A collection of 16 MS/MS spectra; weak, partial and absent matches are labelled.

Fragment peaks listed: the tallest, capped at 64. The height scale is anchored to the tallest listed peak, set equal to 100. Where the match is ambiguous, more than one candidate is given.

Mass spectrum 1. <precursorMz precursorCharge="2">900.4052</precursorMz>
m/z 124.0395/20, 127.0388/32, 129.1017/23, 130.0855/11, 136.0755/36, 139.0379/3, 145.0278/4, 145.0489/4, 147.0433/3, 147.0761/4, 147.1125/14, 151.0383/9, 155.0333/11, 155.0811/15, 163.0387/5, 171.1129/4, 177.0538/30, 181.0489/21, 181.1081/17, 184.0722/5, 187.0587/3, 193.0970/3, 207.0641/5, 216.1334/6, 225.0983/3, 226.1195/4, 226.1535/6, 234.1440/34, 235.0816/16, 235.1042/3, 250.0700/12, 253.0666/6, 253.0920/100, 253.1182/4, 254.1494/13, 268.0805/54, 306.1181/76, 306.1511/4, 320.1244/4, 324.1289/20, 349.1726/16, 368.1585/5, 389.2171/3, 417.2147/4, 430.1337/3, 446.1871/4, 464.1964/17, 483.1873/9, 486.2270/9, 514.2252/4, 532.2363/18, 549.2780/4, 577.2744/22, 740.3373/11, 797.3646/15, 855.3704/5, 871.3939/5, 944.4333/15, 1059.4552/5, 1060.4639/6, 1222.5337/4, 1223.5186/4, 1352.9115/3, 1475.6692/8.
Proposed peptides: {"HDAPGVYDFGYIDDSK isolated at M+1": "secure"}
Backbone bonds with an ion: 12 of 15
Annotated peaks: b2 (253.0920) | b3-H2O (306.1181) | immonium Y (136.0755) | y2 (234.1440) | y1-H2O (129.1017) | b6 (577.2744) | b3 (324.1289) | internal PGVYD (532.2363) | y4 (464.1964) | y3 (349.1726) | b2-H2O (235.0816) | internal PG (155.0811) | y7 (797.3646) | y8 (944.4333) | y1 (147.1125) | internal PGV (254.1494) | b7 (740.3373) | y1-NH3 (130.0855) | internal YDFG (483.1873) | y13 (1475.6692) | y2-H2O (216.1334) | b10 iso1 (1060.4639) | b10 (1059.4552) | internal FGY (368.1585) | b8 (855.3704) | b11 (1222.5337) | internal DFG (320.1244) | a6 (549.2780) | internal PGVY (417.2147) | y4-H2O (446.1871) | internal APG (226.1195) | a2 (225.0983)

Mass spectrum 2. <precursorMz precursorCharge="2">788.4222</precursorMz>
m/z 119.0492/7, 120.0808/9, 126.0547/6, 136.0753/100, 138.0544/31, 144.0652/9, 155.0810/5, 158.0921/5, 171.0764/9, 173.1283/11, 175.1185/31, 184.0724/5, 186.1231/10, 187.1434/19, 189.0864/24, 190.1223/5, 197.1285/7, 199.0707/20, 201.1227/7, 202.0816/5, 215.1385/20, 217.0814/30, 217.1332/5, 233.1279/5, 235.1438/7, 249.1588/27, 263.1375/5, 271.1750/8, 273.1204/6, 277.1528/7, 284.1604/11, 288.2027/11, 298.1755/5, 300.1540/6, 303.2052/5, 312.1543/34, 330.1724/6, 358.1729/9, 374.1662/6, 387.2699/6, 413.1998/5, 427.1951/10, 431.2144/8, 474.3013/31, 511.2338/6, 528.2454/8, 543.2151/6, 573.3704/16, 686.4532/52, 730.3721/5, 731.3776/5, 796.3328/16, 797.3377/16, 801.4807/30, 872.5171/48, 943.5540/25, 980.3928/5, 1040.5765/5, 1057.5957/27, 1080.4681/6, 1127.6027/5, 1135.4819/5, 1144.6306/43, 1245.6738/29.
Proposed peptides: {"DTLTSNAADLVSVLR isolated at M+1": "secure"}
Backbone bonds with an ion: 13 of 14
Annotated peaks: y6 (686.4532) | y8 (872.5171) | y11 (1144.6306) | b3-H2O (312.1543) | y4 (474.3013) | y1 (175.1185) | b2 (217.0814) | y7 (801.4807) | y12 (1245.6738) | y10 (1057.5957) | y9 (943.5540) | a2 (189.0864) | b2-H2O (199.0707) | internal TL (215.1385) | internal TL-CO (187.1434) | y5 (573.3704) | y2 (288.2027) | y2-NH3 (271.1750) | b4 (431.2144) | internal TL-H2O (197.1285) | internal SNA (273.1204) | internal ADL (300.1540) | internal TSNA (374.1662) | y3 (387.2699) | b4-H2O (413.1998) | y1-NH3 (158.0921) | y10-NH3 (1040.5765) | internal SN-H2O (184.0724) | y11-NH3 (1127.6027) | internal SN (202.0816)

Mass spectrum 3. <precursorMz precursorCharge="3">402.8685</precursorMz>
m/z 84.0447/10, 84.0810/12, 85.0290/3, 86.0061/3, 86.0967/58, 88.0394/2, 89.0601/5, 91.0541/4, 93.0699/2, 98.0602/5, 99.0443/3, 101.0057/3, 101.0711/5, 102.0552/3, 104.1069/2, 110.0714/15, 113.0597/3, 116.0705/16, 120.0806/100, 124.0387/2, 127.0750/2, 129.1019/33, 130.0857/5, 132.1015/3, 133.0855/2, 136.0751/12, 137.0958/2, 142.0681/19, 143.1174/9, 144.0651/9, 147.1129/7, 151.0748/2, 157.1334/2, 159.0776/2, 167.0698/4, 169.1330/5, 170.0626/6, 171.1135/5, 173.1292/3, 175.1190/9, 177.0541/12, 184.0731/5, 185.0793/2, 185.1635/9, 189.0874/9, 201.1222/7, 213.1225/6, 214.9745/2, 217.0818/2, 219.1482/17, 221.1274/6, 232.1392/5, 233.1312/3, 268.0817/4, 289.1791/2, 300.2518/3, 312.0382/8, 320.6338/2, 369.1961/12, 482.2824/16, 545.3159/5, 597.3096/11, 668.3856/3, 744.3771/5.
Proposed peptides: {"FVDTFDLHGR": "probable"}
Backbone bonds with an ion: 6 of 9
Annotated peaks: immonium F (120.0806) | immonium L/I (86.0967) | a2 (219.1482) | y4 (482.2824) | immonium H (110.0714) | y3 (369.1961) | y5 (597.3096) | internal DT-CO (189.0874) | y1 (175.1190) | y6 (744.3771) | y2 (232.1392) | y4-NH3^2 (233.1312) | immonium D (88.0394) | internal DT (217.0818)

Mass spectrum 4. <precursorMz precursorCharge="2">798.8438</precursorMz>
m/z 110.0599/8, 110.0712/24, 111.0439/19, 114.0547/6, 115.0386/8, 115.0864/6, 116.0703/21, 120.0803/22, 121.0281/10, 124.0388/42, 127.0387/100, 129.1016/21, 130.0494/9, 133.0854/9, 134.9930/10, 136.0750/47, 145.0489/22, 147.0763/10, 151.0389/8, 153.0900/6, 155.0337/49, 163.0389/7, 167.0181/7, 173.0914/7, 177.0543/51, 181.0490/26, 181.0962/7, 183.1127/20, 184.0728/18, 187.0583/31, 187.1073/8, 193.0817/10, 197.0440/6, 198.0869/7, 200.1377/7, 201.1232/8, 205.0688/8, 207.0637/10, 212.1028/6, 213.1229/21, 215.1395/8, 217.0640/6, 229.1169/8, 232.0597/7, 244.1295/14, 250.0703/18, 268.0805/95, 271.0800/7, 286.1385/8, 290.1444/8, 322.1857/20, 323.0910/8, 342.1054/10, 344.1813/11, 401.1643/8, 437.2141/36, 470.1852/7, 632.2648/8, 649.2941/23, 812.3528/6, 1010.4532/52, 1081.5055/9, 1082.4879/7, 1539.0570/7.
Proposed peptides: {"LGDDDAPTYPDDRF": "secure"}
Backbone bonds with an ion: 7 of 13
Annotated peaks: y8 (1010.4532) | immonium Y (136.0750) | y3 (437.2141) | y5 (649.2941) | immonium F (120.0803) | y2 (322.1857) | b3 (286.1385) | b4 (401.1643) | y5-NH3 (632.2648) | y6 (812.3528)

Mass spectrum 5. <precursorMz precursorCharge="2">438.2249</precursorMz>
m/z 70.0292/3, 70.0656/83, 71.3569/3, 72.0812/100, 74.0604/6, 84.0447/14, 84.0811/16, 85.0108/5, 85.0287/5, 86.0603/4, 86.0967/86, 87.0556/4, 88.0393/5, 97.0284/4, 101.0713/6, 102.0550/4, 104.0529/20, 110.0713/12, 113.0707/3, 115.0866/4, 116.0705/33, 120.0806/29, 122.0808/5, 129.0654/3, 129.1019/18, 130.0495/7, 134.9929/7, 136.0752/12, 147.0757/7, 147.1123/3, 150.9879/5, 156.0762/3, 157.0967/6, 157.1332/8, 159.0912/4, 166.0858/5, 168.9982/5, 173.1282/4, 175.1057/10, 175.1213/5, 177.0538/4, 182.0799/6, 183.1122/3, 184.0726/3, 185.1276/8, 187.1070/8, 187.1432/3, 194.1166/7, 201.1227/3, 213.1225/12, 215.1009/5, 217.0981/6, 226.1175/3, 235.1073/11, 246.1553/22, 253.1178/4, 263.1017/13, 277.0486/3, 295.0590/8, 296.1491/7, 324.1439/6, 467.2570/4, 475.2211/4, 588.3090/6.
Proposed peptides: {"VGMLNDAR": "uncertain"}
Annotated peaks: immonium V (72.0812) | immonium L/I (86.0967) | y2 (246.1553) | immonium M (104.0529) | a2 (129.1019) | y5 (588.3090) | b2 (157.0967) | y1 (175.1213) | immonium D (88.0393) | y4 (475.2211) | immonium N (87.0556)

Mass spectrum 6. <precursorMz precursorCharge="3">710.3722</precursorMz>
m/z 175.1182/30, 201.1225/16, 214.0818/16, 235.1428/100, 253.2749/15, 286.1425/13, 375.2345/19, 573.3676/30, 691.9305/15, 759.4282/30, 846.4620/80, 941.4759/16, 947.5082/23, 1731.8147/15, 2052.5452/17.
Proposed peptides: {"YVSGSLVSGPSFTSGEVVSLR isolated at M+1": "probable"}
Backbone bonds with an ion: 6 of 20
Annotated peaks: a2 (235.1428) | y8 (846.4620) | y1 (175.1182) | y7 (759.4282) | y5 (573.3676) | y9 (947.5082) | y3 (375.2345) | internal SL (201.1225)

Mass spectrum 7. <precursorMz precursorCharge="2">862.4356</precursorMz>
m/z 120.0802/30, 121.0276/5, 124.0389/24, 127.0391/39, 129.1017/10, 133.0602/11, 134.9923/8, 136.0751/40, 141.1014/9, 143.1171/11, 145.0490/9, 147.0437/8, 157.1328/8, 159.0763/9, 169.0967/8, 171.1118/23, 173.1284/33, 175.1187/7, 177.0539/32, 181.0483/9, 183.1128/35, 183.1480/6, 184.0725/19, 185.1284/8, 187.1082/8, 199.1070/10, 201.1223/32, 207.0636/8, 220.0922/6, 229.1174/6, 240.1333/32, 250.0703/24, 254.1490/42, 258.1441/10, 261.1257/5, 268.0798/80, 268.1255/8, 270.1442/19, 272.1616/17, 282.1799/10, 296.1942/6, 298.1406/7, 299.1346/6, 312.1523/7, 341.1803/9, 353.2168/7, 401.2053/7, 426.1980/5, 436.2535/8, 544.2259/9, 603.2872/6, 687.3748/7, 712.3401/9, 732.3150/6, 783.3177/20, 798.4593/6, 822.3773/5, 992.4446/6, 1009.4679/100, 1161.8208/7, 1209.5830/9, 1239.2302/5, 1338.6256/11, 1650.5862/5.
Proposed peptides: {"ISAIESIPAEYTWSR isolated at M+1": "secure"}
Backbone bonds with an ion: 7 of 14
Annotated peaks: y8 (1009.4679) | b3-H2O (254.1490) | immonium Y (136.0751) | b2-H2O (183.1128) | a2 (173.1284) | b2 (201.1223) | b3 (272.1616) | y11 (1338.6256) | internal IPA (282.1799) | y5 (712.3401) | y10 (1209.5830) | y1 (175.1187) | internal PAE (298.1406) | y8-NH3 (992.4446)

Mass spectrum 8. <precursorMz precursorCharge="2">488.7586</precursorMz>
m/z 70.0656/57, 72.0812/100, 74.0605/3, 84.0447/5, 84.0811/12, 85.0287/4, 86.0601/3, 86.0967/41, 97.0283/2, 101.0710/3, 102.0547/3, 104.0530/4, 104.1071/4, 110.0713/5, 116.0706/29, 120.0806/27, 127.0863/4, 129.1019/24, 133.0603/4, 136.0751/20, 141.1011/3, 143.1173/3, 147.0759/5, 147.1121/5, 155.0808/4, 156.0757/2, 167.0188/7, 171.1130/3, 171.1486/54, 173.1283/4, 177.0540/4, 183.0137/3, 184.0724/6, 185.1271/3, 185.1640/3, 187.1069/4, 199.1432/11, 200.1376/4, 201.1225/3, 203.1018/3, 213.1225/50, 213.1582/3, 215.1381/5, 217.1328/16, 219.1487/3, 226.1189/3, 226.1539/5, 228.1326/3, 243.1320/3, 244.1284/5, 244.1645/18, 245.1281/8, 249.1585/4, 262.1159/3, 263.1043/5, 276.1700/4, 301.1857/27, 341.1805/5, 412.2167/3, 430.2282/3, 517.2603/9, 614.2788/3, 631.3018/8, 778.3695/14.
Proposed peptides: {"VVFNSEGPK": "secure"}
Backbone bonds with an ion: 7 of 8
Annotated peaks: immonium V (72.0812) | immonium P (70.0656) | a2 (171.1486) | y3 (301.1857) | immonium F (120.0806) | y1-H2O (129.1019) | y2 (244.1645) | y7 (778.3695) | immonium K-NH3 (84.0811) | b2 (199.1432) | y5 (517.2603) | y6 (631.3018) | y1 (147.1121) | immonium E-H2O (84.0447) | y2-H2O (226.1539) | internal GP (155.0808) | internal GP-CO (127.0863) | y6-NH3 (614.2788) | internal FN (262.1159) | y4 (430.2282) | y4-H2O (412.2167) | immonium E (102.0547)

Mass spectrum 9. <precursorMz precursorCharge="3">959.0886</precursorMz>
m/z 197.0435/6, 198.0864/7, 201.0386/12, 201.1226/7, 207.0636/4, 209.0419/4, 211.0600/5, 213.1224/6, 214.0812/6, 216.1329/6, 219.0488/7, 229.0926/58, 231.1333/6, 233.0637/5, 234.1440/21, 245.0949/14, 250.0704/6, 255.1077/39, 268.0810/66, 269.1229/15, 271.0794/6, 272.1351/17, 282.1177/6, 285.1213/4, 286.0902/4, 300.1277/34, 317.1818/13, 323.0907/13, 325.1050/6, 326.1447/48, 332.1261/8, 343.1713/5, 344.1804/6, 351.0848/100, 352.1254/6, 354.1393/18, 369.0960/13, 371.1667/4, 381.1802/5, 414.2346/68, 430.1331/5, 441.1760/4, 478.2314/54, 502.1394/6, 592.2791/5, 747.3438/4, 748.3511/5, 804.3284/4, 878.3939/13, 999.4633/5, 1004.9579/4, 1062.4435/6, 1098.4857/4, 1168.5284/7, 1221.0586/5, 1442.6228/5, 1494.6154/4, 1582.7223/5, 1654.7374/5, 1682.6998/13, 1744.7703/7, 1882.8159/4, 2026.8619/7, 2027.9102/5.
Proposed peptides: {"GGNAASGSLSTYYSGARPDYSGYNPM(ox)SK isolated at M+1": "probable"}
Backbone bonds with an ion: 8 of 27
Annotated peaks: y4-CH4SO (414.2346) | b3 (229.0926) | y4 (478.2314) | b4 (300.1277) | y2 (234.1440) | b5-NH3 (354.1393) | a4 (272.1351) | y3-CH4SO (317.1818) | internal PM(ox)S (332.1261) | y9 (1062.4435) | b4-H2O (282.1177) | y2-H2O (216.1329) | b17-H2O (1582.7223) | y5 (592.2791) | y3 (381.1802) | a5 (343.1713) | b5 (371.1667) | b6-NH3 (441.1760)

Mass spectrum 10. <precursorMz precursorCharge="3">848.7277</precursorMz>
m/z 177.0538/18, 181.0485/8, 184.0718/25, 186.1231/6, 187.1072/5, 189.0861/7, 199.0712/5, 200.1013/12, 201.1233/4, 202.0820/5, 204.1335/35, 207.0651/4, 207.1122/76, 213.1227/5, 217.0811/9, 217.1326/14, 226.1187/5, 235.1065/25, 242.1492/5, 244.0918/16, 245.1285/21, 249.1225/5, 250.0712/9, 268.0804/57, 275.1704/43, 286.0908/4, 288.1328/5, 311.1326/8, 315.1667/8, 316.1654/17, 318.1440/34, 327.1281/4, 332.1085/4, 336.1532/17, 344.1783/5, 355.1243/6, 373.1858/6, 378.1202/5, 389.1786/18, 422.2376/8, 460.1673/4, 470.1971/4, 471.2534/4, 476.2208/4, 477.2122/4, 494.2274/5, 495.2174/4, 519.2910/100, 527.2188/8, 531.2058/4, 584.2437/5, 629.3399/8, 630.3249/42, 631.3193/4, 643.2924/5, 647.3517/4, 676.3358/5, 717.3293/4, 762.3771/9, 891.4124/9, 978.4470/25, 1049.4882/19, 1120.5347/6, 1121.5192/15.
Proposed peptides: {"SFTASSLGGEWTAQAASEDQPFAGK isolated at M+1": "secure"}
Backbone bonds with an ion: 13 of 24
Annotated peaks: y5 (519.2910) | a2 (207.1122) | y3 (275.1704) | y6-NH3 (630.3249) | y2 (204.1335) | b3-H2O (318.1440) | y9 (978.4470) | b2 (235.1065) | internal PF (245.1285) | y10 (1049.4882) | b4-H2O (389.1786) | b3 (336.1532) | internal PFA (316.1654) | internal DQ (244.0918) | internal PF-CO (217.1326) | internal AQ (200.1013) | y7 (762.3771) | internal SE (217.0811) | y8 (891.4124) | y4 (422.2376) | internal SLGG (315.1667) | internal SE-CO (189.0861) | y2-H2O (186.1231) | y11 (1120.5347) | internal QPF (373.1858) | internal FT (249.1225) | y2-NH3 (187.1072) | b5 (494.2274) | internal WT (288.1328) | internal QP (226.1187) | internal SE-H2O (199.0712) | b7-H2O (676.3358) | internal SEDQ (460.1673) | internal SL (201.1233) | y6 (647.3517) | internal SED (332.1085)

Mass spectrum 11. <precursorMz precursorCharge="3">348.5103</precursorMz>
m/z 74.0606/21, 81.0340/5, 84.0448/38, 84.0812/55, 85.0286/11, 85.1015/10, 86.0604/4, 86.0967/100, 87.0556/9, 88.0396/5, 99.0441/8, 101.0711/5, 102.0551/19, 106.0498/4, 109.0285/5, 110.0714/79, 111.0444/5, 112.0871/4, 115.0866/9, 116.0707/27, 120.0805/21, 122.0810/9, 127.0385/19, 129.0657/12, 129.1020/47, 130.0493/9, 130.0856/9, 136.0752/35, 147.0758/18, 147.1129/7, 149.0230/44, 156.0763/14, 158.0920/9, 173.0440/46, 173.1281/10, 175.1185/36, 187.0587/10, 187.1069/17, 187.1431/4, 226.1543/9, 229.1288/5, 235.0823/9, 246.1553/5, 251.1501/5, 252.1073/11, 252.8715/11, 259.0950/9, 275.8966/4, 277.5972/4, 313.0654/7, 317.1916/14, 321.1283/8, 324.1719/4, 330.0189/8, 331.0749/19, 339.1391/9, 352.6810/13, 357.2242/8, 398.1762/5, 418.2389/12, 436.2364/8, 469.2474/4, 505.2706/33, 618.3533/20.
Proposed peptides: {"SSNHLSTAAR": "secure"}
Backbone bonds with an ion: 6 of 9
Annotated peaks: immonium L/I (86.0967) | immonium H (110.0714) | y1 (175.1185) | y5 (505.2706) | immonium T (74.0606) | y6 (618.3533) | a2 (147.0758) | y3 (317.1916) | y4 (418.2389) | immonium N (87.0556) | internal SNH (339.1391) | y1-NH3 (158.0920) | internal SNH-H2O (321.1283) | y2 (246.1553) | y2-NH3 (229.1288) | immonium R-NH3 (112.0871)

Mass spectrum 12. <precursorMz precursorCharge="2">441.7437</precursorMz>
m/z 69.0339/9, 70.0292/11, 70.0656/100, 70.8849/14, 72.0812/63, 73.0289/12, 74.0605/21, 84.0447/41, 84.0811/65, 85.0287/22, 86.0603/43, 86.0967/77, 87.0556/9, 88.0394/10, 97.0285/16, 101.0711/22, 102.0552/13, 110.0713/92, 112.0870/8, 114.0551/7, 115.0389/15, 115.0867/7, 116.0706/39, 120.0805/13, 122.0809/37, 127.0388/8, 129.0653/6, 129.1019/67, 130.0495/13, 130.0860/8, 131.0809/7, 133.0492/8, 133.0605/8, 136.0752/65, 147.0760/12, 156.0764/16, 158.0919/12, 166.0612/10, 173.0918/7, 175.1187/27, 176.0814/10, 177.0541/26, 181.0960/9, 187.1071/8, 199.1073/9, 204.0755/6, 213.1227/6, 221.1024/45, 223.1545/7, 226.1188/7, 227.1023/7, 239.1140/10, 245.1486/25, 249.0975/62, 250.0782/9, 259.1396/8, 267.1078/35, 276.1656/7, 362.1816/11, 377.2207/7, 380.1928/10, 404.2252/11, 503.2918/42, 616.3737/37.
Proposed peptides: {"EHLVQTR": "secure"}
Backbone bonds with an ion: 6 of 6
Annotated peaks: immonium H (110.0713) | immonium L/I (86.0967) | immonium V (72.0812) | b2-H2O (249.0975) | y4 (503.2918) | immonium E-H2O (84.0447) | y5 (616.3737) | b2 (267.1078) | y1 (175.1187) | immonium Q (101.0711) | immonium T (74.0605) | a1 (102.0552) | y1-NH3 (158.0919) | y3 (404.2252) | b3-H2O (362.1816) | a2 (239.1140) | b3 (380.1928) | y2-NH3 (259.1396) | immonium R-NH3 (112.0870) | y2 (276.1656) | y6^2 (377.2207)

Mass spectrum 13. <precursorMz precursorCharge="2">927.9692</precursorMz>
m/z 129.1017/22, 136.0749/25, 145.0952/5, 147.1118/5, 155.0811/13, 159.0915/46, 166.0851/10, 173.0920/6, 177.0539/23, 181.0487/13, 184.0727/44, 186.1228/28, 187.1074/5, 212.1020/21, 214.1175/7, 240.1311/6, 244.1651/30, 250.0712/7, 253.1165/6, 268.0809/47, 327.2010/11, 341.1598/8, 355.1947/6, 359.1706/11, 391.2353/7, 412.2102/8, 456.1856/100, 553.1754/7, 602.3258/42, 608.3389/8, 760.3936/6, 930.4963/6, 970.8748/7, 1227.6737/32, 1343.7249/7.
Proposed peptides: {"TAPGWDPVTGLGTPNFPK": "probable"}
Backbone bonds with an ion: 8 of 17
Annotated peaks: internal PGWD (456.1856) | immonium W (159.0915) | y5 (602.3258) | y12 (1227.6737) | y2 (244.1651) | y1-H2O (129.1017) | b2-H2O (155.0811) | internal PNF (359.1706) | internal PGW (341.1598) | y3 (391.2353) | internal PVTG (355.1947) | b2 (173.0920) | y9 (930.4963) | y7 (760.3936) | a2 (145.0952) | y1 (147.1118)

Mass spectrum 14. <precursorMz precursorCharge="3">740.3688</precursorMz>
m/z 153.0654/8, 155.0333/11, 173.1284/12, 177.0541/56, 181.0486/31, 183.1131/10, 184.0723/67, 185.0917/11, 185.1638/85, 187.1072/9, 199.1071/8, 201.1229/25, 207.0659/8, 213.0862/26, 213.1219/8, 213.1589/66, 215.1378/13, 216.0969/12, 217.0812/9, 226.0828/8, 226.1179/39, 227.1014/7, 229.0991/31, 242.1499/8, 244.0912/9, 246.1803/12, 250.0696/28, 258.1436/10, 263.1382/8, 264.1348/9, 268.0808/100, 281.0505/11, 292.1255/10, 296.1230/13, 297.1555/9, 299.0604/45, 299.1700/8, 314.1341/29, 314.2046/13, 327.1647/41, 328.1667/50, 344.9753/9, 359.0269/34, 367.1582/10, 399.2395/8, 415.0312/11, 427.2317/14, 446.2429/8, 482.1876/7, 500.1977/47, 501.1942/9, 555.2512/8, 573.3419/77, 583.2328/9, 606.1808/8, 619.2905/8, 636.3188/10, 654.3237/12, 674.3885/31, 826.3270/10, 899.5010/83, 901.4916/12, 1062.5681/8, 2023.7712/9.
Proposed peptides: {"VLTPDTADTN(deam)QYPQTPMVVK": "uncertain", "VLTPDTADTNQYPQTPMVVK isolated at M+1": "outside chance", "VLTPDTADTNQ(deam)YPQTPMVVK": "outside chance"}
Deamidation and a 13C precursor both add about 1 Da.
Annotated peaks, assuming the first: a2 (185.1638) | y8 (899.5010) | y5 (573.3419) | b2 (213.1589) | internal PMV (328.1667) | internal PDTAD (500.1977) | internal PQT (327.1647) | y6 (674.3885) | internal TPD (314.1341) | b3 (314.2046) | internal TPD-H2O (296.1230) | y2 (246.1803) | y3^2 (173.1284) | internal PQTPMV (654.3237) | y9 (1062.5681)

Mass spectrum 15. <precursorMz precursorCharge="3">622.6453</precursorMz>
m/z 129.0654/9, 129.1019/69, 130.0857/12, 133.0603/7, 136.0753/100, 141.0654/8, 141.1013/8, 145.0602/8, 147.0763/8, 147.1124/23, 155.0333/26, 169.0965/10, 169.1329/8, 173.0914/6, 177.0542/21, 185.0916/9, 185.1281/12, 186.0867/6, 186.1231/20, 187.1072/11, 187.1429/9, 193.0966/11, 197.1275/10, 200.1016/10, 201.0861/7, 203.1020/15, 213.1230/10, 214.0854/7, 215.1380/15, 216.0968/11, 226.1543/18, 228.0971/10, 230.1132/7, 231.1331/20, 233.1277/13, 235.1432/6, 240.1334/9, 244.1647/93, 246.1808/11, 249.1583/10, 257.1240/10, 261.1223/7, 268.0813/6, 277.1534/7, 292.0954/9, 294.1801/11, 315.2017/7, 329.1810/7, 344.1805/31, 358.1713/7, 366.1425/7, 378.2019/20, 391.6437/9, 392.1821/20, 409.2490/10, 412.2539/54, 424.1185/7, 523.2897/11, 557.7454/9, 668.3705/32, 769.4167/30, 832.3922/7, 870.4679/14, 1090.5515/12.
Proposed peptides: {"SGM(ox)GQGKIGYTTGAQPAPK isolated at M+1": "secure"}
Backbone bonds with an ion: 11 of 18
Annotated peaks: immonium Y (136.0753) | y2 (244.1647) | y1-H2O (129.1019) | y4 (412.2539) | y7 (668.3705) | y8 (769.4167) | y1 (147.1124) | internal GK (186.1231) | y2-H2O (226.1543) | internal TT (203.1020) | y9 (870.4679) | y11 (1090.5515) | y1-NH3 (130.0857) | y5-NH3 (523.2897) | b3-CH4SO (228.0971) | internal GAQ (257.1240) | internal AQ (200.1016) | internal PA (169.0965) | internal TT-H2O (185.0916) | b3 (292.0954) | internal GA (129.0654) | internal PA-CO (141.1013) | b2 (145.0602) | y3 (315.2017) | internal TGA (230.1132) | internal TGAQ (358.1713) | b9 (832.3922) | internal GQ (186.0867)

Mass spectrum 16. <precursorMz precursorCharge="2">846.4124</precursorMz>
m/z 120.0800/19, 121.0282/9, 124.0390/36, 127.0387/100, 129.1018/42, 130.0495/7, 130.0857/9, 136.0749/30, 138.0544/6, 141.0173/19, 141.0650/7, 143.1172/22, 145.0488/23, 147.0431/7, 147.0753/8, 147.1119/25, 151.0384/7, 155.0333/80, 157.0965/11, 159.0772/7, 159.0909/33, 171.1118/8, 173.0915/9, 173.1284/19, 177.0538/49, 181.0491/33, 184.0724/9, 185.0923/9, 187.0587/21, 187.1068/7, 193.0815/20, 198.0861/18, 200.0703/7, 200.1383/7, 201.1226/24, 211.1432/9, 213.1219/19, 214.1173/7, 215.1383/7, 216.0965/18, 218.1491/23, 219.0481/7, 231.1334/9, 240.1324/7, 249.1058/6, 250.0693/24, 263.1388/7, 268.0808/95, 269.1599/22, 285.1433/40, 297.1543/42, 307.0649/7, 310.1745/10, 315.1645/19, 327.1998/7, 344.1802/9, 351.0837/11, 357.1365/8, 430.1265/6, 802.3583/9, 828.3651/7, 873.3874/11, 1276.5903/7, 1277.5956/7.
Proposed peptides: {"VGGTVTTSN(deam)HFNAWAK isolated at M+1": "uncertain", "VGGTVTTSNHFN(deam)AWAK isolated at M+1": "outside chance"}
Annotated peaks, assuming the first: a2 (129.1018) | b4-H2O (297.1543) | immonium W (159.0909) | y1 (147.1119) | y2-NH3 (201.1226) | y2 (218.1491) | immonium F (120.0800) | b4 (315.1645) | internal GGT-H2O (198.0861) | internal GGT (216.0965) | b2 (157.0965) | y1-NH3 (130.0857) | b3 (214.1173) | y11 (1277.5956) | y2-H2O (200.1383)

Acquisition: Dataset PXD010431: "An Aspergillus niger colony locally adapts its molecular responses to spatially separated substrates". The biological source of the sample is Aspergillus niger. Conditions of this sample: extract: tryptic peptides. Proteins were proteolysed with trypsin. Instrument used: Q Exactive.